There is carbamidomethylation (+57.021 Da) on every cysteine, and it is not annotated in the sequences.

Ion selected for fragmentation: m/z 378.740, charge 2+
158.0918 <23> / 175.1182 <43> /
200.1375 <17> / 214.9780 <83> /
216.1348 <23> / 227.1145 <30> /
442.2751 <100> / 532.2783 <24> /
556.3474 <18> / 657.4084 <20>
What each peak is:
y4: 442.2751
y1: 175.1182
b2: 216.1348
y1-NH3: 158.0918
Proposed peptides:
  SKVGPLR, probability 0.90
PTMs: none
Formula: C33H61N11O9
Monoisotopic mass: 755.4654 Da
Explained intensity: 49%
Cleavages seen: 3 of 6
Organism: Mycobacterium tuberculosis
Measured neutral mass: 755.465 Da
Stretches of unproven order: S1-K2, G4-L6

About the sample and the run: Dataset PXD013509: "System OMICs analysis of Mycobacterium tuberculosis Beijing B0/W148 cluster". Sample origin: Mycobacterium tuberculosis. The sample: material: cells; medium: Middlebrook 7H9 with OADC; extract: whole-cell lysate, in-gel trypsin digest. Digested with trypsin. For these measurements the instrument was Q Exactive.